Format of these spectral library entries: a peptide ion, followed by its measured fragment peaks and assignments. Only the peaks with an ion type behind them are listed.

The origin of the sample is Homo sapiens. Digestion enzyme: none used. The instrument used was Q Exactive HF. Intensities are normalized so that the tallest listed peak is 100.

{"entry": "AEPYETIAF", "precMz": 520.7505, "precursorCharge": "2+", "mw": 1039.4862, "masses": [74.061, 84.045, 86.097, 102.056, 120.081, 136.076, 166.087, 173.093, 185.129, 187.145, 201.088, 215.140, 233.129, 237.124, 261.124, 390.167, 461.204, 491.214, 562.252, 590.247, 604.300, 673.285, 675.336, 691.295, 786.367], "heights": [14.3, 3.2, 61.7, 6.3, 72.4, 9.2, 100.0, 23.3, 3.3, 13.1, 19.7, 10.7, 11.2, 37.5, 14.7, 39.6, 4.8, 25.0, 4.8, 3.5, 5.8, 8.7, 6.7, 12.8, 3.6], "assignment": ["immonium T", "immonium E-H2O", "immonium L/I", "immonium E", "immonium F", "immonium Y", "y1", "a2", "int(IA)", "int(TI-CO)", "b2", "int(TI)", "int(PY-CO)", "y2", "int(PY)", "int(EPY)", "b4", "int(PYET)", "a5", "b5", "int(PYETI)", "b6-H2O", "int(PYETIA)", "b6", "b7-H2O"]}
Posterior probability: 99%